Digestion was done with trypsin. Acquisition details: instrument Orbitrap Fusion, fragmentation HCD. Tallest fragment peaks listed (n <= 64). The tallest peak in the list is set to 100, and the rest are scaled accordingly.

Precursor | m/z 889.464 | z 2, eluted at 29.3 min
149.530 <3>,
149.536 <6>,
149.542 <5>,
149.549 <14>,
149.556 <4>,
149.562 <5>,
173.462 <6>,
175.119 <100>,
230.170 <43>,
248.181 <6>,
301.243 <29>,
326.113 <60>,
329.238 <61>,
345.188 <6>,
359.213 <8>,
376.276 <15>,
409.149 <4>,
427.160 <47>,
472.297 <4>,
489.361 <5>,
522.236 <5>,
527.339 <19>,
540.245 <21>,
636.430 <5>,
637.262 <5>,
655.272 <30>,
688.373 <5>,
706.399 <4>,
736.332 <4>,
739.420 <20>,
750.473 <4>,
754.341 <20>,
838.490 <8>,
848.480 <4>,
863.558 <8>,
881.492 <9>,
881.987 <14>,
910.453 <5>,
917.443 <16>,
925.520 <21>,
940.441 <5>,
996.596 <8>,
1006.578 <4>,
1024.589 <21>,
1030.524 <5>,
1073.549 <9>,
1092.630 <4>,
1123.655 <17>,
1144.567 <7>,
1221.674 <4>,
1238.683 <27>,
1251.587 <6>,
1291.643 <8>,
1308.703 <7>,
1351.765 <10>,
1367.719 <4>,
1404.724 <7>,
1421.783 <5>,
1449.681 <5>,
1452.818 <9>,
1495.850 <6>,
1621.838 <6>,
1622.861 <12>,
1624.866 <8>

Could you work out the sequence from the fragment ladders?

The neutral mass calculated from the precursor m/z 889.464 and charge 2+ is 1776.913 Da.

Start at 19.018 (water plus a proton) and follow the y series from the C-terminus:
y1 175.119: +156.101 = R
y2 326.113: +150.994 = C(+47.98)
y3 427.160: +101.047 = T
y4 540.245: +113.085 = L/I
y5 655.272: +115.027 = D
y6 754.341: +99.069 = V
y8 940.441: +186.100 = tentatively S + V, order unknown
y? 1251.587: +311.146 = a stretch of undetermined residues
y? 1449.681: +198.094 = tentatively P + T, order unknown
Remaining mass between the last y ion and MH+: 328.24 = V with the terminal +229.16

Beginning at a proton (1.007), read the b ions from the N-terminus:
b1 329.238: +328.231 = V with the terminal +229.16
b3 527.339: +198.101 = tentatively P + T, order unknown
b5 739.420: +212.081 = tentatively D + P, order unknown
b6 838.490: +99.070 = V
b7 925.520: +87.030 = S
b8 1024.589: +99.069 = V
b9 1123.655: +99.066 = V
b10 1238.683: +115.028 = D
b11 1351.765: +113.082 = L/I
b12 1452.818: +101.053 = T
What remains between the final b ion and the whole peptide (MH+, less water)? 307.09 = tentatively C(+57.02) + F, order unknown

Sequence with mass gaps: [TMT6plex]-V(198.101 Da)(212.081 Da)VSVVDLTC[Trioxidation]R. L = Leu or Ile.

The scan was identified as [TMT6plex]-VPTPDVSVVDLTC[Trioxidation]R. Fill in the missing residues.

The gap of 198.101 is PT, calculated 198.100.
The gap of 212.081 is PD, calculated 212.080.
Total: 1776.913 Da calculated, 1776.913 Da from the precursor.

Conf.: 90%
Peak assignments: 175.12: y1 | 326.11: y2 | 427.16: y3 | 540.25: y4 | 655.27: y5 | 754.34: y6 | 940.44: y8 | 1251.59: y11 | 1449.68: y13 | 329.24: b1 | 527.34: b3 | 739.42: b5 | 838.49: b6 | 925.52: b7 | 1024.59: b8 | 1123.66: b9 | 1238.68: b10 | 1351.77: b11 | 1452.82: b12 | 409.15: y3-H2O | 522.24: y4-H2O | 637.26: y5-H2O | 736.33: y6-H2O | 1006.58: b8-H2O | 301.24: a1 | 996.60: a8 | 230.17: intact tag